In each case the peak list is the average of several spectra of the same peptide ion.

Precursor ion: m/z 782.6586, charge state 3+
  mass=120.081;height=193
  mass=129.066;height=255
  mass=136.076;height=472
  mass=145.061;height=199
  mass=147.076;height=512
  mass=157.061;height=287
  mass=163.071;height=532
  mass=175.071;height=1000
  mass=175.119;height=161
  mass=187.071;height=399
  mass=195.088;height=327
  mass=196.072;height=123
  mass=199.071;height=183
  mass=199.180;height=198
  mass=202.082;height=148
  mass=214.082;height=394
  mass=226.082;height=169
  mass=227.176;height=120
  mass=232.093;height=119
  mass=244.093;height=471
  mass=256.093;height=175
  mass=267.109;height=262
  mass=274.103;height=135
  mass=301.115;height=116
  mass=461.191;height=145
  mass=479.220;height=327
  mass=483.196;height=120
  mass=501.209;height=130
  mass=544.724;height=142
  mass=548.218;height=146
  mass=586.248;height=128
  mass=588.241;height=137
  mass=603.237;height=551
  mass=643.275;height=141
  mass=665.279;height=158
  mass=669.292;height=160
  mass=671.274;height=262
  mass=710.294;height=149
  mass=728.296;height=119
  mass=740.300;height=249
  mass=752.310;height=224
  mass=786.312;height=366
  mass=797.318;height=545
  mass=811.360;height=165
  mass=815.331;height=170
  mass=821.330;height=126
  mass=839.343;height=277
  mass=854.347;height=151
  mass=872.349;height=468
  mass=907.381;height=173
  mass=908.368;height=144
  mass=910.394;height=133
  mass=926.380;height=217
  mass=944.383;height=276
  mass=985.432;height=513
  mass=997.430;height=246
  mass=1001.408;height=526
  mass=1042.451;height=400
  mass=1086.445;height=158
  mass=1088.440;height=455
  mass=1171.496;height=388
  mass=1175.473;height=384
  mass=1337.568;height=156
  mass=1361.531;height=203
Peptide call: SSSSGQHGSGLGESSGFGHHESSSG (almost certain, 99%)
PTMs: none
Molecular formula: C92H136N32O41
Theoretical neutral mass: 2344.9541 Da
Intensity explained: 71%
Bond coverage: 15 of 24
From protein: Hornerin (HRNR, Q86YZ3)
Species: Homo sapiens
Matched peaks:
163.071 → y(2) +SG
603.237 → y(6)
740.300 → y(7) +H
797.318 → y(8) +G
944.383 → y(9) +F
1001.408 → y(10) +G
501.209 → y(10)++
1088.440 → y(11) +S
544.724 → y(11)++
1175.473 → y(12) +S
588.241 → y(12)++
1361.531 → y(14) +GE
1086.445 → y(23)++
175.071 → b(2) +SS
671.274 → b(7)
728.296 → b(8) +G
815.331 → b(9) +S
872.349 → b(10) +G
985.432 → b(11) +L
1042.451 → b(12) +G
1171.496 → b(13) +E
586.248 → b(13)++
145.061 → y(2)-H2O
232.093 → y(3)-H2O
926.380 → y(9)-H2O
157.061 → b(2)-H2O
244.093 → b(3)-H2O
854.347 → b(10)-H2O
147.076 → a(2)
643.275 → a(7)
187.071 → internal-GE
195.088 → internal-HG
202.082 → internal-GSG
256.093 → internal-GES-H2O
267.109 → internal-HE
274.103 → internal-GES
461.191 → internal-GHHE
479.220 → internal-FGHH
120.081 → immonium F

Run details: Biological source: Homo sapiens. How were the ions fragmented? By HCD.